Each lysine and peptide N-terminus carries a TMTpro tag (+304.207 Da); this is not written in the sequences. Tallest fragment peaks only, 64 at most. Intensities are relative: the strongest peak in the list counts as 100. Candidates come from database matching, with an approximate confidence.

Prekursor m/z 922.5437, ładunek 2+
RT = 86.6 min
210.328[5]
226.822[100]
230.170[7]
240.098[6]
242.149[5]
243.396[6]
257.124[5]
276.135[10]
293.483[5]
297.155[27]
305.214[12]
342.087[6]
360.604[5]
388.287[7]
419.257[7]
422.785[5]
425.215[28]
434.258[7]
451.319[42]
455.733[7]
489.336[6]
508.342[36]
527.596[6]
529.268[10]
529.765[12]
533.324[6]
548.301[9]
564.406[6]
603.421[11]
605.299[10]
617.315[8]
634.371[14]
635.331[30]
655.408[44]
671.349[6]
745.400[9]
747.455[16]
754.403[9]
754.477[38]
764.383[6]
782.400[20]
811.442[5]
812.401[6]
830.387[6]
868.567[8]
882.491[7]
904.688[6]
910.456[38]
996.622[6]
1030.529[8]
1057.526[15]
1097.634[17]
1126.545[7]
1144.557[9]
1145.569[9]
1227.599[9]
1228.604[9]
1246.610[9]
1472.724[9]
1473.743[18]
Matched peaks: 305.214 = intact tag | 434.258 = b1 | 451.319 = y1 | 533.324 = b2 | 564.406 = y2 | 634.371 = b3 | 747.455 = b4 | 1097.634 = y6
Ranked matches:
1. EVTLPYSWLK, probability 0.90
Formula: C76[13C]14H140N14[15N]4O22
Error: -0.7 ppm
Taxon: Bdellovibrio bacteriovorus
Order taken from the database: P5-W8

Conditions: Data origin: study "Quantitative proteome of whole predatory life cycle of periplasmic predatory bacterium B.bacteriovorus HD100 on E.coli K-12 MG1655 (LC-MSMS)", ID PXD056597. Sample: Bdellovibrio bacteriovorus HD100. The sample: strain: HD100 and K-12 MG1655; material: cell pellet; genotype: wild type; medium: Ca/HEPES buffer. Proteins were cut into peptides with trypsin. Source instrument: Orbitrap Fusion Lumos.